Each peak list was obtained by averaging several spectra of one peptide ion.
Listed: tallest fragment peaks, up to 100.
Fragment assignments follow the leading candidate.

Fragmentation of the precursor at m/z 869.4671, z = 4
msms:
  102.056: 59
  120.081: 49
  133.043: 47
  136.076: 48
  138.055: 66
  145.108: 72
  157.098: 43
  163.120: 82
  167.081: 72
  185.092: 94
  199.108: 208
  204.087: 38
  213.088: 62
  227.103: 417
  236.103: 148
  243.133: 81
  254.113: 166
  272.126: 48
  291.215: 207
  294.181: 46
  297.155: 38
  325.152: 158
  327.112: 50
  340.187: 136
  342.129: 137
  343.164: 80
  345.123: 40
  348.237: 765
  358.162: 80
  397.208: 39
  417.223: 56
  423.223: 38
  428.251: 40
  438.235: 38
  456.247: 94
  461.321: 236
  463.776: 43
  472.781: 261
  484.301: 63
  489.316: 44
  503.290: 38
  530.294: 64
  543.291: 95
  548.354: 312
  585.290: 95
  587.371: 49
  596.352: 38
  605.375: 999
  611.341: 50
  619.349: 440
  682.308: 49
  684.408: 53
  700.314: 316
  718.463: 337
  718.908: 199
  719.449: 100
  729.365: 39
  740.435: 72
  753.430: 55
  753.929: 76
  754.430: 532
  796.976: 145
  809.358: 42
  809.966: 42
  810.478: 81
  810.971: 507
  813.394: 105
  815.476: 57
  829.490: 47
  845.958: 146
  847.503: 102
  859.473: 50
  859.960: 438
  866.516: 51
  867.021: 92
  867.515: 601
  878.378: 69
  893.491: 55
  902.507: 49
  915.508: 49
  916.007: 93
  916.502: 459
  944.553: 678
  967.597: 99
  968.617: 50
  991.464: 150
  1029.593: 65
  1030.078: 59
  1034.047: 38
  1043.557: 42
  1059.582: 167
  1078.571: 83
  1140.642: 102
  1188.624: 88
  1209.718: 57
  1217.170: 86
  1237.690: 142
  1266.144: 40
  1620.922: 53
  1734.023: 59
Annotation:
- 102.06: immonium E
- 136.08: immonium Y
- 145.11: intact tag
- 157.10: internal PS-CO
- 167.08: internal PS-H2O
- 185.09: internal PS
- 199.11: internal PE-CO
- 213.09: internal DP
- 227.10: internal PE
- 243.13: internal LE
- 254.11: internal PSS-H2O
- 272.13: internal PSS
- 291.22: y1
- 340.19: internal PEL
- 342.13: internal EDP
- 343.16: internal PSSA
- 348.24: y2
- 358.16: internal DLE
- 397.21: internal PELG
- 456.25: internal PSSAL
- 461.32: y3
- 463.78: y8-H2O(2+)
- 472.78: y8(2+)
- 484.30: b4(2+)
- 530.29: y9(2+)
- 548.35: y4
- 585.29: internal PSSALE
- 605.38: y5
- 611.34: b12(3+)
- 718.46: y6
- 718.91: b9-H3PO4(2+)
- 754.43: b10-H3PO4(2+)
- 810.97: b11-H3PO4(2+)
- 829.49: y7-H2O
- 847.50: y7
- 859.96: b11(2+)
- 867.52: b12-H3PO4(2+)
- 916.50: b12(2+)
- 944.55: y8
- 967.60: b4
- 968.62: b4 isotope
- 1059.58: y9
- 1078.57: b16-H2O(2+)
- 1188.62: y10
- 1209.72: b6
- 1217.17: b19-H3PO4(2+)
- 1266.14: b19(2+)
- 1620.92: b11-H3PO4
- 1734.02: b12-H3PO4
First choice: [iTRAQ4plex]-K[iTRAQ4plex]K[iTRAQ4plex]YDLESAS[Phospho]AILPSSALEDPELGSLGK[iTRAQ4plex] (favoured); or [iTRAQ4plex]-K[iTRAQ4plex]K[iTRAQ4plex]YDLES[Phospho]ASAILPSSALEDPELGSLGK[iTRAQ4plex] (outside chance)
Protein: Rab11 family-interacting protein 5 (Rab11fip5, Q8R361)
Protein positions: 201-227

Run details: The sample originates from Mus musculus. Fragmented using HCD.